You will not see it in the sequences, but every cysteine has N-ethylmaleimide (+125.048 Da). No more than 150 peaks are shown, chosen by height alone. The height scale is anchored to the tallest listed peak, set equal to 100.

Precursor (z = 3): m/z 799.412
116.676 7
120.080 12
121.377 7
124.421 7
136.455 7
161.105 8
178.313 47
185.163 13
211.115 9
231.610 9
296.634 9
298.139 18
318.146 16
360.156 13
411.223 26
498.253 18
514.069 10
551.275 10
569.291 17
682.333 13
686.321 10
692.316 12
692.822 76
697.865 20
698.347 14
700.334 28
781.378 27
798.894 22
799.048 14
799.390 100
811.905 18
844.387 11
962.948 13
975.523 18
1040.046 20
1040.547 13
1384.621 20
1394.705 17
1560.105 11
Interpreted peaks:
* 1394.705 = y14
* 697.865 = y14++
* 811.905 = y16++ +DL
* 975.523 = y19++ +TLL
* 1040.046 = y20++ +E
* 318.146 = b3 +M[+15.9949]AV
* 781.378 = y8-H2O
* 1040.547 = y20++ isotope
Ranked matches:
* M[+15.9949]AVETLLDLPQLAVSHASASGNR | 60%
Precursor neutral mass: 2395.214 Da

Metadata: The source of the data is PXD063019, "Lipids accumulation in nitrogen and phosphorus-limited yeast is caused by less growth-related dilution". The study's record names Yarrowia lipolytica and Rhodotorula toruloides. Conditions of this sample: strain: IFO0880; material: cells; method: label-free data-dependent acquisition, Orbitrap Fusion Lumos. Proteins were cut into peptides with trypsin. Dissociation method: HCD.